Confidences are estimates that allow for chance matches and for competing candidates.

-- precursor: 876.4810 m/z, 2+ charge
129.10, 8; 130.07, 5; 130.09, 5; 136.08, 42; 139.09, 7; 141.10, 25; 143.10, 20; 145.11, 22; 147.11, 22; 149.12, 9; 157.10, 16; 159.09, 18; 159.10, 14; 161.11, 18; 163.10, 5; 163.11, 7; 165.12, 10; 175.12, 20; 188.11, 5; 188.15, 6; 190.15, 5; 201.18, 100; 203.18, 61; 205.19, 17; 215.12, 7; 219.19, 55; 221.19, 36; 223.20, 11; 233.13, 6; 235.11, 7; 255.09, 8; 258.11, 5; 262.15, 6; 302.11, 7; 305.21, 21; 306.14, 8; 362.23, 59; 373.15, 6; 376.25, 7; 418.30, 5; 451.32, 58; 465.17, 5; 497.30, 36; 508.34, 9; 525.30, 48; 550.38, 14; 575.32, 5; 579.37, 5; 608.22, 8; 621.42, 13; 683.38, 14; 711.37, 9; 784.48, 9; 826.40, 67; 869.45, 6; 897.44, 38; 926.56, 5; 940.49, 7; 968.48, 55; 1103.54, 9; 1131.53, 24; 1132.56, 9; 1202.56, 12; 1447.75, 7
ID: (+304.21)-GYWDAAYAVK(+304.21) (0.99)
PTMs: an iTRAQ 8-plex tag on the N-terminus and an iTRAQ 8-plex tag on K10
Share of listed intensity explained: 49%
Cleavages seen: 9 of 9
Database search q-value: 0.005
From protein: Ribulose bisphosphate carboxylase large chain (rbcL, Q9TK52)
Location: 27-36
Peptide ends: one end was not made by the enzyme
Residues the ladder does not order: none
Fragment ions:
129.10, 8 ?; 130.07, 5 ?; 130.09, 5 ?; 136.08, 42 imm Y; 139.09, 7 ?; 141.10, 25 ?; 143.10, 20 ?; 145.11, 22 ?; 147.11, 22 ?; 149.12, 9 ?; 157.10, 16 ?; 159.09, 18 imm W; 159.10, 14 ?; 161.11, 18 ?; 163.10, 5 ?; 163.11, 7 ?; 165.12, 10 ?; 175.12, 20 ?; 188.11, 5 ?; 188.15, 6 ?; 190.15, 5 ?; 201.18, 100 ?; 203.18, 61 ?; 205.19, 17 ?; 215.12, 7 ?; 219.19, 55 ?; 221.19, 36 ?; 223.20, 11 ?; 233.13, 6 ?; 235.11, 7 internal-AY; 255.09, 8 ?; 258.11, 5 internal-DAA; 262.15, 6 ?; 302.11, 7 internal-WD; 305.21, 21 whole tag; 306.14, 8 internal-AAY; 362.23, 59 b1; 373.15, 6 internal-WDA; 376.25, 7 ?; 418.30, 5 ?; 451.32, 58 y1; 465.17, 5 internal-YWD; 497.30, 36 a2; 508.34, 9 ?; 525.30, 48 b2; 550.38, 14 y2; 575.32, 5 ?; 579.37, 5 ?; 608.22, 8 ?; 621.42, 13 y3; 683.38, 14 a3; 711.37, 9 b3; 784.48, 9 y4; 826.40, 67 b4; 869.45, 6 ?; 897.44, 38 b5; 926.56, 5 y6; 940.49, 7 ?; 968.48, 55 b6; 1103.54, 9 a7; 1131.53, 24 b7; 1132.56, 9 ?; 1202.56, 12 b8; 1447.75, 7 ?

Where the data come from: The sample was prepared from Phaeodactylum tricornutum. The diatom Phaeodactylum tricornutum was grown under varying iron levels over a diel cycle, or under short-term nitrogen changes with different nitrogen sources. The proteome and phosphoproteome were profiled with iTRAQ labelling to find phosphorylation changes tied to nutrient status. Sample details: material: cells. The protein sample was treated with trypsin for digestion. The mass spectrometer used for acquisition was LTQ Orbitrap Velos.